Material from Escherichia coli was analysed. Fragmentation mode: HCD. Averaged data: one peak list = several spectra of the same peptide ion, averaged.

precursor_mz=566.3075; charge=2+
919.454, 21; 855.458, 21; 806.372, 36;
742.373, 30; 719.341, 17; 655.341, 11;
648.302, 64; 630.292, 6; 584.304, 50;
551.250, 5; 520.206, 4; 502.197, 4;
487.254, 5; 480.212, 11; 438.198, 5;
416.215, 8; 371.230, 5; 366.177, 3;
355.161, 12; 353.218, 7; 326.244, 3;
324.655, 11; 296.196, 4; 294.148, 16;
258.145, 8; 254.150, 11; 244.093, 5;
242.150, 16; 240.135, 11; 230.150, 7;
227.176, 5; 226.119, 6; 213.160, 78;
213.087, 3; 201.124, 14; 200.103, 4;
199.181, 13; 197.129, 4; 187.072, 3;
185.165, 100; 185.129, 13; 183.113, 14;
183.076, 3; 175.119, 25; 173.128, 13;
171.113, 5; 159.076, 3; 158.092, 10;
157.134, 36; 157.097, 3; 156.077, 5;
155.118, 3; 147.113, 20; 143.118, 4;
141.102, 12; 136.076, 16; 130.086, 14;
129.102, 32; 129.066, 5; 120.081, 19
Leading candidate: VLISAPAGEM[+15.9949]K (firm, 99%)
Modifications: oxidation on M10
Chemical formula: C49H86N12O16S
Calculated monoisotopic mass: 1130.6005 Da
Explained intensity: 74%
Bond coverage: 8 of 10
Ions assigned:
147.113 → y1
294.148 → y2
480.212 → y4
551.250 → y5
648.302 → y6
324.655 → y6^2
719.341 → y7
806.372 → y8
919.454 → y9
213.160 → b2
326.244 → b3
129.102 → y1-H2O
130.086 → y1-NH3
230.150 → y2-CH4SO
416.215 → y4-CH4SO
487.254 → y5-CH4SO
584.304 → y6-CH4SO
630.292 → y6-H2O
655.341 → y7-CH4SO
742.373 → y8-CH4SO
855.458 → y9-CH4SO
185.165 → a2
129.066 → internal AG
159.076 → internal SA
173.128 → internal IS-CO
183.113 → internal IS-H2O
187.072 → internal GE
199.181 → internal LI-CO
201.124 → internal IS
226.119 → internal PAG
227.176 → internal LI
240.135 → internal APA
355.161 → internal PAGE
502.197 → internal PAGEM[+15.9949]